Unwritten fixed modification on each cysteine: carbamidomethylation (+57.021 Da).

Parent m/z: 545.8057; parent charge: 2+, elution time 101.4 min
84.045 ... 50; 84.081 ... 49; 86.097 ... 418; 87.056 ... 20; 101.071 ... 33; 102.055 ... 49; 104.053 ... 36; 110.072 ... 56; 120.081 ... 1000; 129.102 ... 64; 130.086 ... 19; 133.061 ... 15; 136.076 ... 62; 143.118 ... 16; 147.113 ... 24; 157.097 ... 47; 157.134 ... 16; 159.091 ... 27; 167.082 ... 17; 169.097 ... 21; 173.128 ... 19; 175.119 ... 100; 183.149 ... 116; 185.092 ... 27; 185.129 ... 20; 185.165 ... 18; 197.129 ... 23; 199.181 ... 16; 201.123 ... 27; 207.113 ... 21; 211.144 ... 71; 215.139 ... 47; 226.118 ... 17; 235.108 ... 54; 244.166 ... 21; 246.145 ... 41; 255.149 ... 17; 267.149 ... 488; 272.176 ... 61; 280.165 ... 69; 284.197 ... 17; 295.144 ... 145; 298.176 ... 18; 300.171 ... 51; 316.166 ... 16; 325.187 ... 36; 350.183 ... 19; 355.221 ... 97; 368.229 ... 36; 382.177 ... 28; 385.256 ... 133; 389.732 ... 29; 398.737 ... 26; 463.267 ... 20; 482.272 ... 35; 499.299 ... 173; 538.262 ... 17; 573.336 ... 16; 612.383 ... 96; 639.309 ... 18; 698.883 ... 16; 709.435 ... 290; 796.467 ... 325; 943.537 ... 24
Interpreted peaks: 175.12 = y1 +R, 385.26 = y3 +PL, 499.30 = y4 +N, 612.38 = y5 +L, 709.44 = y6 +P, 355.22 = y6²⁺, 796.47 = y7 +S, 398.74 = y7²⁺, 943.54 = y8 +F, 295.14 = b2 +FF, 382.18 = b3 +S, 368.23 = y3-NH3, 482.27 = y4-NH3, 389.73 = y7-H2O²⁺, 463.27 = y8-H2O²⁺, 267.15 = a2, 157.10 = internal SP-CO, 167.08 = internal SP-H2O, 183.15 = internal PL-CO, 185.09 = internal SP, 207.11 = internal FS-CO, 211.14 = internal PL, 235.11 = internal FS, 280.17 = internal SPL-H2O, 298.18 = internal SPL, 325.19 = internal PLN, 86.10 = imm(L/I), 87.06 = imm(N), 120.08 = imm(F)
What it could be: {"FFSPLNPLR": "99%"}
Elemental formula: C53H79N13O12
Mass error: -0.2 ppm
Share of listed intensity explained: 79%
Backbone bonds with an ion: 7 of 8
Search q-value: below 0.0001
Source protein: Heterogeneous nuclear ribonucleoprotein H3 (2H9) (A0A8C4ELJ3)
Residues: 316-324
Order not fixed by the main ion series: P7-L8

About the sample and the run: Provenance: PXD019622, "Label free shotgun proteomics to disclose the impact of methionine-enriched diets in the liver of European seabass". Organism of origin: Dicentrarchus labrax. Sample details: material: liver; time: 85 days of feeding. Digest: trypsin. Instrument for these spectra: Q Exactive.